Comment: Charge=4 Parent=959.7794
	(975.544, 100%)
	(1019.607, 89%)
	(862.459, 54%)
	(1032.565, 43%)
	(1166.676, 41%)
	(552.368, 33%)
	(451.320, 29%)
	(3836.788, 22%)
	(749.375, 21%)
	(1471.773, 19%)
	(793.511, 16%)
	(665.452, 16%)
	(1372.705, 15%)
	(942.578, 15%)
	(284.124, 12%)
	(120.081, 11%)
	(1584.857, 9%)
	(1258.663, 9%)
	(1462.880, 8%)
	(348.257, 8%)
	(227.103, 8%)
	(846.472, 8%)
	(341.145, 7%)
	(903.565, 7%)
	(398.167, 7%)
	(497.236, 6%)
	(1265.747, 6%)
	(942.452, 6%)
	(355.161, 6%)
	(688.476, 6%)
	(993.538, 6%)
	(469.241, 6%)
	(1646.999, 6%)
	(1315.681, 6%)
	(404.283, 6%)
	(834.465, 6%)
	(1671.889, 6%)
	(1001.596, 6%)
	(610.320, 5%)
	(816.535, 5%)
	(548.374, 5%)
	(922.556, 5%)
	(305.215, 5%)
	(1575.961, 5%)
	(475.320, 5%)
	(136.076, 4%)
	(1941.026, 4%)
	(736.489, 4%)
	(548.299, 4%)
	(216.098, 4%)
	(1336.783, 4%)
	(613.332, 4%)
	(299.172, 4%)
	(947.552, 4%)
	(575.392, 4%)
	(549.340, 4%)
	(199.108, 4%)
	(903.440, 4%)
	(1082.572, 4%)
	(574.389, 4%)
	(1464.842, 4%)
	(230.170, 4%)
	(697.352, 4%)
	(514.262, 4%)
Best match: (+304.21)-QDSNLIGPEGGVLSSTVVSQVQAVFPEGALTK(+304.21)
ID confidence: 99%
Mods: a TMTpro tag on the N-terminus and a TMTpro tag on K32 | Elemental formula: C157[13C]14H281N39[15N]4O55 | Theoretical neutral mass: 3835.0864 Da | Precursor mass error: +0.5 ppm | Share of listed intensity explained: 77% | Backbone bonds with an ion: 22 of 31 | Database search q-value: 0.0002
Identified fragments: imm. F (120.081), int. PE-CO (199.108), int. SQ (216.098), int. PE (227.103), int. GPE (284.124), int. VQA (299.172), intact tag (305.215), int. GPEG (341.145), int. PEGA (355.161), y1 (451.320), b2 (548.299), y2 (552.368), y3 (665.452), y4 (736.489), b4 (749.375), y5 (793.511), a5 (834.465), b5 (862.459), y6 (922.556), a6 (947.552), b6 (975.544), y7-H2O (1001.596), y7 (1019.607), b7 (1032.565), y8 (1166.676), b9 (1258.663), y9 (1265.747), b10 (1315.681), y10 (1336.783), b11 (1372.705), y11 (1464.842), b12 (1471.773), b13 (1584.857), b14 (1671.889), b17-H2O (1941.026)

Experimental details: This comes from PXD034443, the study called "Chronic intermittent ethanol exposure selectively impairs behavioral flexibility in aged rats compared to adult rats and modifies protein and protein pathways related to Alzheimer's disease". Material from Rattus norvegicus was analysed. Sample details: material: hippocampus; time: aged (70 weeks old at start); tmt mix: ethanol gavage and water gavage rats; fraction: 6. Digestion was done with trypsin. Measurements were performed with Q Exactive HF as the instrument.